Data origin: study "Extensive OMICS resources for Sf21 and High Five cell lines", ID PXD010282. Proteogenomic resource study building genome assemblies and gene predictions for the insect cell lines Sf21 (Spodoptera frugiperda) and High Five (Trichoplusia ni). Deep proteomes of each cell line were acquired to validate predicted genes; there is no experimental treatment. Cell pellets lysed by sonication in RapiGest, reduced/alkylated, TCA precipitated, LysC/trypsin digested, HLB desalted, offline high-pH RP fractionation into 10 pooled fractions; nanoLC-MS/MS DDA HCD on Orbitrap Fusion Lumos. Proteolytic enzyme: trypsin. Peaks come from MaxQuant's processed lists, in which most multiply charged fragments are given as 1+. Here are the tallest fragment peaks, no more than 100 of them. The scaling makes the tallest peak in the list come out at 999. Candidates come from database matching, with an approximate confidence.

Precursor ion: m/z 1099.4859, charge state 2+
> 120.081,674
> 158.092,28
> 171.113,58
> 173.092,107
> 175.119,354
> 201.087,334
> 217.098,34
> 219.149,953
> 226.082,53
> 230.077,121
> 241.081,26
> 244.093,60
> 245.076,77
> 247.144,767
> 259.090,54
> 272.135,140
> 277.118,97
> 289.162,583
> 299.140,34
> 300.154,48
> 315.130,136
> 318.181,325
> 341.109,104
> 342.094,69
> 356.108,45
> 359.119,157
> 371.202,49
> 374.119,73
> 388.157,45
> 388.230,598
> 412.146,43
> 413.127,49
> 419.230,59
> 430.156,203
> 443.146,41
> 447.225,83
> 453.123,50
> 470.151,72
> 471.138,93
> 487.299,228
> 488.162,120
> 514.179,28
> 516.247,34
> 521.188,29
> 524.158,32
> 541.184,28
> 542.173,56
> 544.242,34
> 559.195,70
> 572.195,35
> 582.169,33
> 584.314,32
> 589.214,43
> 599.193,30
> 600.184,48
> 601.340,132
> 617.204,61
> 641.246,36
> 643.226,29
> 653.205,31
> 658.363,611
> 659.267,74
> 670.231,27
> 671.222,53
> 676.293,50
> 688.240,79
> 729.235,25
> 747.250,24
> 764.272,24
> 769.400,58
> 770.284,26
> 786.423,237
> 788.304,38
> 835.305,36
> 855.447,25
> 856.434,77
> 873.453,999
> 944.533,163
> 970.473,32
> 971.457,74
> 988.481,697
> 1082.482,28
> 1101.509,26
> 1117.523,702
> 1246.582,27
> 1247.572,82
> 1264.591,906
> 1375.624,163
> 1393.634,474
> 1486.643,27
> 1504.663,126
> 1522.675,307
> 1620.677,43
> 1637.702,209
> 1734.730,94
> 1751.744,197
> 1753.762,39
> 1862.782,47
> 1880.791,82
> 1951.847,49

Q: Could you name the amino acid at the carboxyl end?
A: Arginine, R.

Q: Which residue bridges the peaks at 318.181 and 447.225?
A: Observed difference: 129.044. Matching residue: glutamate (E). Residue mass: 129.043.

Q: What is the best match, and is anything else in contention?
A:
#1 FVAENDEEFEDSQGNVVNR - 0.99

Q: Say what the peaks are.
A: {"120.081": "imm F", "158.092": "y1-17", "171.113": "internal VA", "173.092": "internal AE-28", "175.119": "y1", "201.087": "internal AE", "219.149": "a2", "226.082": "internal EN-18", "230.077": "internal ND", "244.093": "internal EN", "245.076": "internal DE", "247.144": "b2", "272.135": "y2-17", "277.118": "internal EF", "289.162": "y2", "300.154": "internal VAE", "315.130": "internal AEN", "318.181": "b3", "341.109": "internal END-18", "356.108": "internal DEE-18", "359.119": "internal END", "371.202": "y3-17", "374.119": "internal DEE", "388.230": "y3", "419.230": "a4", "430.156": "internal AEND", "447.225": "b4", "487.299": "y4", "488.162": "internal ENDE", "521.188": "internal DEEF", "544.242": "b5-17", "584.314": "y5-17", "601.340": "y5", "658.363": "y6", "659.267": "b6-17", "676.293": "b6", "769.400": "y7-17", "786.423": "y7", "788.304": "b7-17", "855.447": "y8-18", "856.434": "y8-17", "873.453": "y8", "970.473": "y9-18", "971.457": "y9-17", "988.481": "y9", "1117.523": "y10", "1246.582": "y11-18", "1247.572": "y11-17", "1264.591": "y11", "1375.624": "y12-18", "1393.634": "y12", "1504.663": "y13-18", "1522.675": "y13", "1620.677": "y14-17", "1637.702": "y14", "1734.730": "y15-17", "1751.744": "y15", "1862.782": "y16-18", "1880.791": "y16"}

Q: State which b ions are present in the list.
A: b2, b3, b4 and b6.

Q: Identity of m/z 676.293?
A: mz=676.293; ion=b6; description=the first 6 residues (FVAEND), charge 1+

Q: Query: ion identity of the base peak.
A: m/z 873.453 is y8: the last 8 residues (SQGNVVNR), charge 1+.

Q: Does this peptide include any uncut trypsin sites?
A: None were missed.